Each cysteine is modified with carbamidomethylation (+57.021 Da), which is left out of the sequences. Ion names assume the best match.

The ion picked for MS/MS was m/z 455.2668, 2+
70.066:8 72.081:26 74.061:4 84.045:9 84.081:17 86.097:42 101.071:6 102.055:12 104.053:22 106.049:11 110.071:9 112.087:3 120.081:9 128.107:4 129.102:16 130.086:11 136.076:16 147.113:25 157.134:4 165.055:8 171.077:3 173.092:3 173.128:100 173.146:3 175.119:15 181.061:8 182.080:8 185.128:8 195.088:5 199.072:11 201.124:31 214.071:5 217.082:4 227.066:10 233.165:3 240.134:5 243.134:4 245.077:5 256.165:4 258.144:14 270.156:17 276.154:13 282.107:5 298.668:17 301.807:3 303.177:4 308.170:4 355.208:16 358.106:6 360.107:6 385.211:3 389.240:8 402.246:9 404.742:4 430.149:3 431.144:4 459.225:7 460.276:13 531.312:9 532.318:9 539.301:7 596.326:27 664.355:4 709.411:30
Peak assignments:
y1: 175.119
y2: 303.177
y3: 402.246
y4: 539.301
y4++: 270.156
y5: 596.326
y5++: 298.668
y6: 709.411
y6++: 355.208
y7++: 404.742
b2: 201.124
a1: 74.061
a2: 173.128
internal-GH: 195.088
internal-LGH: 308.170
immonium V: 72.081
immonium Q-NH3: 84.045
immonium L/I: 86.097
immonium Q: 101.071
immonium H: 110.071
immonium R-NH3: 112.087
Interpretation: TVLGHVQR - very high, 99%
Modifications: none | Monoisotopic mass: 908.5192 Da | Error: -0.2 ppm | Bond coverage: 7 of 7 | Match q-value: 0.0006 | Measured neutral mass: 908.519 Da | Cleavage: one end was not made by the enzyme

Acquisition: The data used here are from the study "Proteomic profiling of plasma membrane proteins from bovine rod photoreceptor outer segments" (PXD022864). Species in the dataset: Bos taurus and Mus musculus. The sample: material: retina serial section; section number: 5. The digestion used trypsin. Spectra from Q Exactive HF, fragmentation method HCD.